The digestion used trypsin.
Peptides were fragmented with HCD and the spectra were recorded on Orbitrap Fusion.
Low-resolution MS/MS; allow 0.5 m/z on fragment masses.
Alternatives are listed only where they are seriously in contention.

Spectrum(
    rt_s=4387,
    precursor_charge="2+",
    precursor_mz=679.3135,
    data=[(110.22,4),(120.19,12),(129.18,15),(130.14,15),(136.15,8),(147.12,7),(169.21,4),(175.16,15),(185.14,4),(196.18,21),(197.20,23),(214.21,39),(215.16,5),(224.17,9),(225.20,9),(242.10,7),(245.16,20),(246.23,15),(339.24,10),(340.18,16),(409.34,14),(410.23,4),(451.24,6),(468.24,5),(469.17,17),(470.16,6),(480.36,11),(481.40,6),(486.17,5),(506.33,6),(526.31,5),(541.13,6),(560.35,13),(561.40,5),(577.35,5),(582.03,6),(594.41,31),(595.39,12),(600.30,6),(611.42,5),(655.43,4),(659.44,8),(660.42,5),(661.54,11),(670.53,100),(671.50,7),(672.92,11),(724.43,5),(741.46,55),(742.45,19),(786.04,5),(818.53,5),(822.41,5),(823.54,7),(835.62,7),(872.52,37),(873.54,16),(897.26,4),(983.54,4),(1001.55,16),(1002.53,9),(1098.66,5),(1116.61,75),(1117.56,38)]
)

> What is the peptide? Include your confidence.
QIDEMFNAYAR (prob. 0.99)

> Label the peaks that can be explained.
175.16 y_1; 246.23 y_2; 409.34 y_3; 480.36 y_4; 594.41 y_5; 741.46 y_6; 872.52 y_7; 1001.55 y_8; 1116.61 y_9; 242.10 b_2; 486.17 b_4; 577.35 y_5-NH3; 724.43 y_6-NH3; 983.54 y_8-H2O; 1098.66 y_9-H2O; 224.17 b_2-H2O; 225.20 b_2-NH3; 339.24 b_3-H2O; 340.18 b_3-NH3; 468.24 b_4-H2O; 469.17 b_4-NH3; 600.30 b_5-NH3; 214.21 a_2; 670.53 parent-H2O++; 120.19 imm. F; 136.15 imm. Y; 410.23 y_3 M+1; 470.16 b_4-NH3 M+1; 595.39 y_5 M+1; 742.45 y_6 M+1; 873.54 y_7 M+1; 1002.53 y_8 M+1; 1117.56 y_9 M+1

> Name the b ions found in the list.
b2 and b4.

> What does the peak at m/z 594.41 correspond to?
It is y_5 at m/z 594.41: the last 5 residues (NAYAR), charge 1+.

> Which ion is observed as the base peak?
That's parent-H2O++ at m/z 670.53, in other words the whole peptide after loss of water.